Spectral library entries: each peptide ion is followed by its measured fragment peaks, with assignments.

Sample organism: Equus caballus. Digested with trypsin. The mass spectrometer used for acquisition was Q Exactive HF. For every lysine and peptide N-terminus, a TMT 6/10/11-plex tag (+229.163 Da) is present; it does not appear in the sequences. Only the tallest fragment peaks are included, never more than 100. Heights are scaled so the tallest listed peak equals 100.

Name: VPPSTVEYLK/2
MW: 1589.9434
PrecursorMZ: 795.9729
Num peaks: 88
110.072 2
120.081 1
136.076 2 Y immonium
157.097 1 internal PS-CO
158.136 1
167.118 2 internal PP-CO
173.129 1 internal TV-CO
173.150 5
175.119 3
175.156 3
176.160 7
183.149 2
185.092 3 internal PS
186.153 3
188.160 5
195.113 2 internal PP
201.123 1 internal TV
211.144 1
229.167 2
229.186 3
230.170 100 cleaved tag
248.181 5
268.129 4 internal PST-H2O
273.212 1
282.145 3 internal PPS
286.140 3 internal PST
288.203 1
301.209 2
301.244 51 a1
313.243 1
317.202 1
328.235 1
329.238 57 b1
339.166 2
355.197 1
357.213 1
365.182 2
367.197 1
376.276 26 y1
382.302 1
383.192 4 internal PPST
385.208 1 internal PSTV
410.240 1
426.291 3 b2
438.235 2
454.266 3
459.239 3
464.250 2
482.261 3 internal PPSTV
489.360 13 y2
504.334 1
514.251 2 internal PSTVE
583.307 1
583.337 3 y8^2
611.303 7 internal PPSTVE
622.858 2 y9-H2O^2
629.346 2
631.863 35 y9^2
652.423 15 y3
667.397 1
677.316 1 internal PSTVEY
732.432 4
746.372 3
763.455 1 y4-H2O
774.366 4
781.466 14 y4
837.504 1
838.507 1
859.457 2
880.534 6 y5
887.450 3
937.575 1
939.532 2 b7
981.582 5 y6
1033.558 1
1068.614 7 y7
1104.596 2
1105.593 4
1108.609 3
1134.601 5
1165.667 10 y8
1244.710 2 y9-H2O
1262.720 36 y9
1361.788 2
1432.828 2
1433.685 1
1433.826 5
1434.689 2
Confidence: firm

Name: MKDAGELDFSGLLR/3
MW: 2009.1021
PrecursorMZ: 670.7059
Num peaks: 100
110.072 3
112.087 7 R-NH3 immonium
115.087 6
116.071 8
120.081 25 F immonium
136.076 4
155.126 3
156.113 9
156.123 3
157.108 3 y1-H2O
157.133 3
158.092 17 y1-NH3
173.150 7
175.119 80 y1
176.159 7
186.153 5
188.159 7
212.770 7
212.779 13
229.118 3 internal LD
230.170 71 cleaved tag
235.107 5 internal FS
248.180 8
258.145 4 internal SGL
271.176 20 y2-NH3
274.118 3
288.203 8 y2
333.216 8 a1
345.740 6
359.738 7 b2^2
361.210 11 b1
368.251 3
368.743 6
376.275 6
377.218 4
381.259 11
384.260 3 y3-NH3
416.749 6
417.251 100 b3^2
444.300 4
452.770 10 b4^2
458.308 5 y4
481.281 9 b5^2
512.849 4
531.804 22
545.340 12 y5
545.802 37 b6^2
602.342 13 b7^2
623.866 3
649.381 3
650.853 3 b8-H2O^2
659.354 4
659.857 85 b8^2
664.706 4 precursor-H2O^3
665.039 10 precursor-NH3^3
674.400 4 y6-H2O
675.375 6
676.367 9
678.380 10
686.404 3
692.408 73 y6
719.393 5
733.392 13 b9^2
767.903 7 b10-H2O^2
776.906 9 b10^2
777.409 11 b10^2 isotope
796.412 17 b11-H2O^2
804.913 4
805.418 36 b11^2
807.435 22 y7
825.455 6 y13^2
825.958 9 y13^2 isotope
833.496 5 b3
847.963 5
861.960 7 b12^2
890.977 10
894.480 3
917.984 7
920.520 15 y8
926.495 18
926.995 53
935.475 3
1049.563 5 y9
1062.602 3 a6
1090.599 4 b6
1106.584 14 y10
1160.584 5 y11-NH3
1161.581 12
1163.593 8
1177.621 43 y11
1292.646 11 y12
1318.710 4 b8
1624.817 3
1626.833 3
1677.838 4
1683.860 3
1693.854 3
1694.854 4
1695.854 13
1699.878 12
Confidence: firm

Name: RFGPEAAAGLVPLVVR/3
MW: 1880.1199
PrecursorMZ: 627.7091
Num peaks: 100
110.072 6
112.087 8 R-NH3 immonium
115.087 4 internal AA-CO
116.071 5
120.081 4 F immonium
136.076 12
143.081 4 internal AA
143.118 4 internal GL-CO
158.092 8 y1-NH3
171.112 4 internal GL
173.128 4
175.119 47 y1
181.097 5
183.149 17 internal PL-CO
200.103 4 internal AAG
211.144 23 internal PL
213.720 26
227.102 4 internal PE
230.170 33 cleaved tag
242.149 7 internal AGL
248.181 7
257.161 6 y2-NH3
273.175 5
274.187 7 y2
285.192 4
292.200 10 y5^2
301.244 5
310.212 16 internal LVP
315.259 6
329.238 12
343.254 9
344.210 4 b4^2
356.230 4 y3-NH3
358.229 5
373.255 10 y3
376.276 4
386.271 4 b1
394.734 14
400.218 8 b5-NH3^2
408.732 30 b5^2
409.280 6 internal VPLV
414.292 5
429.266 14
430.252 10
435.737 11 b6-NH3^2
444.251 14 b6^2
456.337 6
465.771 12
477.322 4
479.769 27 b7^2
486.340 11 y4
497.327 6
501.290 7
514.356 4
515.289 15 b8^2
515.338 23
529.355 5
529.799 4
542.351 11
543.798 54 b9^2
556.365 3
557.386 5
566.365 10 y5-NH3
572.360 9
573.335 13 b3-NH3
583.392 100 y5
586.343 15
593.350 7
600.340 22 b10^2
643.396 4
649.875 22 b11^2
682.460 24 y6
754.943 6 b13^2
756.413 6
771.435 4
776.883 5
789.467 4
795.546 6 y7
799.430 9 b5-NH3
816.455 9 b5
852.566 29 y8
862.501 4
863.004 6
863.504 8
864.509 8
870.465 8 b6-NH3
887.494 8 b6
923.601 16 y9
941.501 6 b7-NH3
958.530 5 b7
994.640 12 y10
1065.681 5 y11
1069.564 5 b9-NH3
1086.592 17 b9
1098.571 4
1100.575 6
1171.675 8 a10
1199.672 10 b10
1270.750 6 a11
1298.739 7 b11
Confidence: firm